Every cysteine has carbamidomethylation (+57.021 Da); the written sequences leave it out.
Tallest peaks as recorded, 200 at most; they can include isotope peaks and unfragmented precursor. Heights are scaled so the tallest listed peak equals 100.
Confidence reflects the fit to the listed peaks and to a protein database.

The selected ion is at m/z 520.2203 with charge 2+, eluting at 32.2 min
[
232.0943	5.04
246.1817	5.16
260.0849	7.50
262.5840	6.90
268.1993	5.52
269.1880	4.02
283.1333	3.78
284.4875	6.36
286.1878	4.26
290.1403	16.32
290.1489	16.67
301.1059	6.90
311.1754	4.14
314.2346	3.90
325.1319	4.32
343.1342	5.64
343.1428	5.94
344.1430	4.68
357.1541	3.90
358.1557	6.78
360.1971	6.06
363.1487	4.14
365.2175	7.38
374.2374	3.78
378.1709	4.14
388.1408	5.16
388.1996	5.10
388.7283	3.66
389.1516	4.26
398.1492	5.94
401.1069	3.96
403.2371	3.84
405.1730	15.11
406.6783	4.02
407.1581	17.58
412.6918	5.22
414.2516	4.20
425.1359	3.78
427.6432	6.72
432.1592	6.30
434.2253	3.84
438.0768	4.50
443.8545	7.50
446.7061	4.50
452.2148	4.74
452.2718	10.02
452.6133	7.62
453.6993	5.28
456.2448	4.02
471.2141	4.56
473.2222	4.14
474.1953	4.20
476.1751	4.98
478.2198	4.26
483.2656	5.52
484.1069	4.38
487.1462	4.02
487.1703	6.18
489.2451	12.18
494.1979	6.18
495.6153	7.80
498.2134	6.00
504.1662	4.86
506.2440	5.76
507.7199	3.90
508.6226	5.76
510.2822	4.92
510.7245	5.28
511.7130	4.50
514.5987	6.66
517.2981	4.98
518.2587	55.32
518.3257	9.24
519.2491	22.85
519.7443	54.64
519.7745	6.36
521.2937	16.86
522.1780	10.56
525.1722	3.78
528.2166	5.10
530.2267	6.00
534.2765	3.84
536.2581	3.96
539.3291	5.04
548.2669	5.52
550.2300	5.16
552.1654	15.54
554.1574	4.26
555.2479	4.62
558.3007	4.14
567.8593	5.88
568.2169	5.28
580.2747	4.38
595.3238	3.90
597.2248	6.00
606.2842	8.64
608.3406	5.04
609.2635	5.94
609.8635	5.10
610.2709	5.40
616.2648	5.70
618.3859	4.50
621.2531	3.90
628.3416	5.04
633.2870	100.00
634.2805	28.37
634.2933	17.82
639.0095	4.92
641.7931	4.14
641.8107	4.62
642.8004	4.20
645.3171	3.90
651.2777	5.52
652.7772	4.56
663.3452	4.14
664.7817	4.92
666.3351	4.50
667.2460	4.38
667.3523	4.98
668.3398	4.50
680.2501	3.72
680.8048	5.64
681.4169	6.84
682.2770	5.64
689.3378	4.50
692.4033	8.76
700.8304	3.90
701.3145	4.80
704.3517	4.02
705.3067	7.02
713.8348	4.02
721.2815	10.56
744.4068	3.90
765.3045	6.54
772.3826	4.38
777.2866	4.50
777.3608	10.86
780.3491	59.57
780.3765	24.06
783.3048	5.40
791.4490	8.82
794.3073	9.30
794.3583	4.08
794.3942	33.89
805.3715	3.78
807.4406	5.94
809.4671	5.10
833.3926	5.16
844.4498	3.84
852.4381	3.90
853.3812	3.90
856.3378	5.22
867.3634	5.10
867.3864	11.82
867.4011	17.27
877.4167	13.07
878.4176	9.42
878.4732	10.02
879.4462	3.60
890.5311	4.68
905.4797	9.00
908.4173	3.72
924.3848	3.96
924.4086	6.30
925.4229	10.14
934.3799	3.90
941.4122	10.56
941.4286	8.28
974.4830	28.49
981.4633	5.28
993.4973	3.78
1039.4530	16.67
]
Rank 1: N(deam)GSFDIDDR (confident)
Formula: C42H62N12O19
Monoisotopic mass: 1038.4254 Da
Explained intensity: 25%
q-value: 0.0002
Residues the ladder does not order: D8-R9
Marked peaks: 232.0943: a3 | 260.0849: b3 | 290.1489: y2 | 388.1408: y3-NH3 | 389.1516: b4-H2O | 405.1730: y3 | 407.1581: b4 | 453.6993: y8-H2O^2 | 504.1662: b5-H2O | 511.7130: precursor-NH3^2 | 518.2587: y4 | 522.1780: b5 | 616.2648: y5-NH3 | 633.2870: y5 | 634.2933: y5 iso1 | 780.3491: y6 | 867.3864: y7 | 924.4086: y8

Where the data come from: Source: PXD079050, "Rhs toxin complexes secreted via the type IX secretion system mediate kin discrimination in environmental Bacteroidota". The analysed material came from Chryseobacterium nematophagum. Conditions of this sample: material: culture supernatant (secreted proteins); genotype: wild type; time: overnight culture; extract: TCA precipitation. Proteins were cut into peptides with trypsin. Measured on timsTOF HT.